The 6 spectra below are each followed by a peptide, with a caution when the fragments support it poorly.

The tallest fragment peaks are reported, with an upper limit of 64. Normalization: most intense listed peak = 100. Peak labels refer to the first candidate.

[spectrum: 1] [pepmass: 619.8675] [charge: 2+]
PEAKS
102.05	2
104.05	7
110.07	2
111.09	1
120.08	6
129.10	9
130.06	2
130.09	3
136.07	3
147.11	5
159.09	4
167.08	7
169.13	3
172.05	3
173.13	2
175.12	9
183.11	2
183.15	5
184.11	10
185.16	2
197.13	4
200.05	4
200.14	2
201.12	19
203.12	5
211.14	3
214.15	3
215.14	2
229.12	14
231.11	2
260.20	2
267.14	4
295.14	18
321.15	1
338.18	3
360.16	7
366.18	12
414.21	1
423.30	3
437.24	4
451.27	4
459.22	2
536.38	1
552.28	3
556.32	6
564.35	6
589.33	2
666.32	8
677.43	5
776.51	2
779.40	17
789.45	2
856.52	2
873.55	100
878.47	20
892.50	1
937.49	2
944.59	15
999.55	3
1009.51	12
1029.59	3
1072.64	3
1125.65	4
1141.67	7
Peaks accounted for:
175.12,y1+
451.27,y3+
564.35,y4+
677.43,y5+
104.05,imm M
136.07,imm Y
Candidate: KSMSKLLYIR
Match confidence: 90%
Could also be: n/a

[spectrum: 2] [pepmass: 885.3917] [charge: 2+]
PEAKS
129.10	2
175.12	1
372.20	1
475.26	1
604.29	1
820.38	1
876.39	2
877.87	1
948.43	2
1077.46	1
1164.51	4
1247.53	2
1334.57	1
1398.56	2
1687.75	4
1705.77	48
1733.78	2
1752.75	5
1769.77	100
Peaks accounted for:
175.12,y1+
475.26,y5+
604.29,y6+
820.38,y8+
948.43,y9+
1077.46,y10+
1164.51,y11+
1398.56,y13+
372.20,b3+
1247.53,y12-CH4SO+
1334.57,y13-CH4SO+
876.39,prec-H2O++
1769.77,prec+
Candidate: KGWSM(ox)SEQSEESVGGR
Match confidence: 90%
Could also be: n/a

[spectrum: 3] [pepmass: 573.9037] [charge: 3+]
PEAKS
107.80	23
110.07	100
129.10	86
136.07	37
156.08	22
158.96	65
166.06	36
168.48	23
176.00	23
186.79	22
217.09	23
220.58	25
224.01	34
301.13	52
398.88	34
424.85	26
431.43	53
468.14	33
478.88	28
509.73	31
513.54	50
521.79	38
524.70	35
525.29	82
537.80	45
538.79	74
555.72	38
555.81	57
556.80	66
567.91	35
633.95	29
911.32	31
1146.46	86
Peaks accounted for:
217.09,b2+
567.91,prec-H2O+++
110.07,imm H
136.07,imm Y
Candidate: SEYHAAFNSM(ox)MMER
Match confidence: 25%
Could also be: SEYHAAFNSMMM(ox)ER (confidence 20%); SEYHAAFNSMM(ox)MER (confidence 15%); none of these (confidence 40%)
Same sequence; the site is what is uncertain.

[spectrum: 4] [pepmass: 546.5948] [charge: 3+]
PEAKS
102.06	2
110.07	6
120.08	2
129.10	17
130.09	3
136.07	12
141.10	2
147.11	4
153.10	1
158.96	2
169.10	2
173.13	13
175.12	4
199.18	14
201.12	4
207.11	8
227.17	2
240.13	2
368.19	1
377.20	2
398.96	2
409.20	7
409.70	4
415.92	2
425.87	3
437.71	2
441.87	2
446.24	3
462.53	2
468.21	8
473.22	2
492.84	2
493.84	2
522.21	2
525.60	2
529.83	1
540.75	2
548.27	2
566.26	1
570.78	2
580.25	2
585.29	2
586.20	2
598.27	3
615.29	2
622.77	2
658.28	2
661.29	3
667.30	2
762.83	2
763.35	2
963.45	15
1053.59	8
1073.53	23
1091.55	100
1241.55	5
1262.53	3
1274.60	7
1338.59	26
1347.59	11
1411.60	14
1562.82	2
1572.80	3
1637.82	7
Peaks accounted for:
175.12,y1+
540.75,y8++
598.27,y9++
1411.60,y11+
227.17,b2+
1347.59,y11-CH4SO+
585.29,b10-H2O++
199.18,a2+
102.06,imm E
Candidate: IISEDEKKDEEM(ox)R
Match confidence: 90%
Could also be: n/a

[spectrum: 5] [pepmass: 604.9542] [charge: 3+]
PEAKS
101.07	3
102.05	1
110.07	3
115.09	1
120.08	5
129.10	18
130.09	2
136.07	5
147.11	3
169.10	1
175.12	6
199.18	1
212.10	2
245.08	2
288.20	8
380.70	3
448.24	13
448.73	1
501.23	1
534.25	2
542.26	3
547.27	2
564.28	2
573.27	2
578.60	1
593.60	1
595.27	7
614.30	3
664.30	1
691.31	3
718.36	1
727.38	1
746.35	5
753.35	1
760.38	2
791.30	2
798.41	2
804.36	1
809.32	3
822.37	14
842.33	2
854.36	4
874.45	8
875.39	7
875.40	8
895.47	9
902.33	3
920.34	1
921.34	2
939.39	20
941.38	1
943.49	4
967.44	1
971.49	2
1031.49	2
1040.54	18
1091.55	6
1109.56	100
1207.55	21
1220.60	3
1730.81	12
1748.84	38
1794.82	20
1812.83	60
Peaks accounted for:
175.12,y1+
842.33,y6+
939.39,y7+
534.25,y8++
542.26,b4+
746.35,b6+
874.45,b7+
971.49,b8+
664.30,y5-CH4SO+
875.39,y7-CH4SO+
718.36,a6+
1812.83,prec+
101.07,imm Q
102.05,imm E
120.08,imm F
136.07,imm Y
Candidate: RQQEGFKPNYM(ox)ENR
Match confidence: 90%
Could also be: n/a

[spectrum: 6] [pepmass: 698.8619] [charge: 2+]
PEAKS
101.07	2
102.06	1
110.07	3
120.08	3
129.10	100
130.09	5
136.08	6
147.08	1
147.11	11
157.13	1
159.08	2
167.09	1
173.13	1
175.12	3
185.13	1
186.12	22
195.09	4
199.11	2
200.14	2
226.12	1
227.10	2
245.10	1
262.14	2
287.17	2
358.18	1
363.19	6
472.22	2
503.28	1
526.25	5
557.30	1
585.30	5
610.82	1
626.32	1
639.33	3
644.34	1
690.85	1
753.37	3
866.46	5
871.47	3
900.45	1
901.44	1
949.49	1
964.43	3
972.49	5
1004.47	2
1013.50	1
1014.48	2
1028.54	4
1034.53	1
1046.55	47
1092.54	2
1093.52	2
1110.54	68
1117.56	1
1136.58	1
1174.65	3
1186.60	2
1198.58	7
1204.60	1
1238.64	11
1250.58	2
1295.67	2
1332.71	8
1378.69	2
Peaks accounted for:
147.11,y1+
262.14,y2+
363.19,y3+
526.25,y4+
639.33,y5+
753.37,y6+
866.46,y7+
1013.50,y8+
1110.54,y9+
1238.64,y10+
1295.67,y11+
159.08,b2+
287.17,b3+
644.34,b6+
871.47,b8+
1034.53,b9+
129.10,y1-H2O+
130.09,y1-NH3+
949.49,y8-CH4SO+
1046.55,y9-CH4SO+
1092.54,y9-H2O+
1093.52,y9-NH3+
1174.65,y10-CH4SO+
610.82,y10-H2O++
1117.56,b10-H2O+
358.18,int PM(ox)I
472.22,int PM(ox)IN
585.30,int PM(ox)INL
136.08,imm Y
Candidate: TGKPM(ox)INLYTDK
Match confidence: 99%
Could also be: n/a

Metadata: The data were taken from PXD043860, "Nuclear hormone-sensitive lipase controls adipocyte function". The material is from Homo sapiens. Digestion protease: trypsin. What were the spectra measured on? Q Exactive. Processing: isotope clusters collapsed and converted to charge 1; other peaks left as measured.